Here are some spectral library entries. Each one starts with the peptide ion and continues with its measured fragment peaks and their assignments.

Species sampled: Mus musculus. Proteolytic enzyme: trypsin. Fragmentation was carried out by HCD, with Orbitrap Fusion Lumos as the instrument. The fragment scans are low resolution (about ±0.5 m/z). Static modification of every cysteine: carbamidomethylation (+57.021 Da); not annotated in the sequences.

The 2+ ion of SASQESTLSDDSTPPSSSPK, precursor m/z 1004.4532
159.11 6 b2
204.00 10
216.10 9
244.12 17 y2
258.08 7
331.18 14 y3
345.08 11
356.16 9 b4-H2O
374.11 5 b4
418.17 8 y4
468.16 6
485.23 7 b5-H2O
486.18 10 b5-NH3
503.12 15 b5
554.04 5
572.20 9 b6-H2O
590.15 5 b6
602.32 12 y6
655.17 9
656.21 5
673.26 11 b7-H2O
691.34 5 b7
699.37 100 y7
700.33 35 y7 13C
701.37 10
768.25 15
769.21 6
786.33 10 b8-H2O
787.32 7
800.33 8 y8
801.42 7
804.35 8 b8
873.60 9
887.37 8 y9
888.36 6 y9 13C
947.42 10
948.22 7
977.62 5
986.55 13
987.55 8
995.78 14
1001.60 9
1006.53 12 b10
1117.48 24 y11
1118.51 12 y11 13C
1119.53 6
1186.32 5
1204.47 58 y12
1205.48 41 y12 13C
1206.53 16
1273.29 7
1274.52 5
1291.54 10 b13-H2O
1309.39 7 b13
1317.60 21 y13
1318.60 18 y13 13C
1319.65 5
1404.72 5
1418.64 10 y14
1419.68 9 y14 13C
1420.65 6
1505.64 18 y15
1506.71 15 y15 13C
1507.75 5
Conf.: high, 99%

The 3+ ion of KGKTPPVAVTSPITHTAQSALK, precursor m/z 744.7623
129.14 36 y1-H2O
130.08 8
147.08 20 y1
171.11 7
175.12 7
186.07 9 b2
249.18 7
260.18 6 y2
272.26 8
282.05 6
283.00 6
298.98 7
300.06 7
314.25 7
355.03 16 b7++
359.02 11
379.20 8
390.30 7 b8++
417.09 10
425.69 9
429.20 9
430.13 14
440.30 10
490.34 9 b10++
524.70 9
533.99 11 b11++
563.37 9 b17+++
574.45 9
583.92 40 y11++
598.57 22
607.24 26
627.89 12
634.64 10
687.52 13
692.42 12
695.31 10
736.17 33
739.17 100 parent-H2O+++
740.28 25
741.32 23
813.46 18
816.95 15
818.15 11
820.05 15
855.53 13 y8
856.51 18
909.34 34 y18++
910.18 53
956.58 16 y9
957.59 19
959.76 11
960.55 21
1008.63 9
1043.73 16 b21++ or y21-H2O++
1044.66 12
1052.72 17 y21++
1066.60 10 b11
1067.61 9 b11 13C
1125.71 5
1166.65 22 y11
1167.62 12 y11 13C
1213.64 5
1253.64 6 y12
1254.64 8
Conf.: high, 99%

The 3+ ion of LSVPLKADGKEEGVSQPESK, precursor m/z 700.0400
129.09 35 y1-H2O
147.12 18 y1
148.14 15
157.02 11
175.12 12
185.10 18
201.12 20 b2
217.16 18 y2-NH3
259.15 16
261.11 28
274.16 18
282.19 23 b3-H2O
319.21 10
326.26 15
331.23 12
374.11 12
391.89 12
397.30 11 b4
416.19 10 y8++
455.42 9
460.19 17 y4
461.39 10
478.17 11
496.22 9
554.47 14
561.24 15
562.58 13
590.48 13
593.49 23
594.56 17
600.46 69 y17+++ or y11-H2O++
683.16 66
691.52 39 b7-H2O
693.88 35 parent-H2O+++
694.66 37
710.41 16
771.50 19
773.37 13
794.89 18 y15++
831.40 18 y8
851.43 15 y16++
872.60 16
875.23 18
886.53 22
889.41 24
900.05 100 y17++
900.88 22
922.34 25
933.13 17 b18++
949.69 15 y18++
993.30 16 y19++
1014.55 7
1035.51 26
1036.60 14
1039.90 8
1068.51 8
1089.52 8 y10
1104.64 9
1122.57 9
1124.51 9
1139.61 9
1140.54 7
1143.65 16
1271.59 13
Conf.: high, 99%

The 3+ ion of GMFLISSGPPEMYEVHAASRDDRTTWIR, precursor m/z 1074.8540
120.26 6 F immonium
175.12 8 y1
189.08 6 b2
261.20 5
291.19 8
336.12 51 b3
337.13 11
404.22 6
416.80 22 y6++
421.25 12 a4
449.24 41 b4
450.19 11 b4 13C
474.49 37 y3 or y7++
534.38 8 a5
536.30 7
549.33 7
562.36 14 b5
575.23 6 y4
605.12 8 y15+++
649.50 5 b6
712.34 6
746.43 16 y18+++
747.30 9
793.39 7 b8
794.21 5 b8 13C
811.17 21 b15-H2O++ or y20+++
813.47 10
829.50 11
840.59 29
887.96 18 y23+++
888.71 10
925.67 20 y24+++
926.52 8
938.52 7
948.69 8
963.56 21 y25+++
970.14 7
1012.62 35 y26+++
1054.39 17 y17++
1063.17 16
1069.29 85 parent-H2O+++
1070.16 27
1118.85 6 y18++
1167.30 8 y19++
1191.36 7
1195.28 6
1196.26 6 b22++
1197.24 5
1215.83 61 y20++
1216.75 36
1244.40 59 y21++
1245.20 28
1287.82 47 y22++
1288.67 25
1322.82 38
1331.35 100 y23++
1332.28 63
1379.80 14
1387.87 33 y24++
1388.81 29
1420.98 6
1444.39 7 y25++
1525.04 9 b27++
1525.83 10
Conf.: high, 99%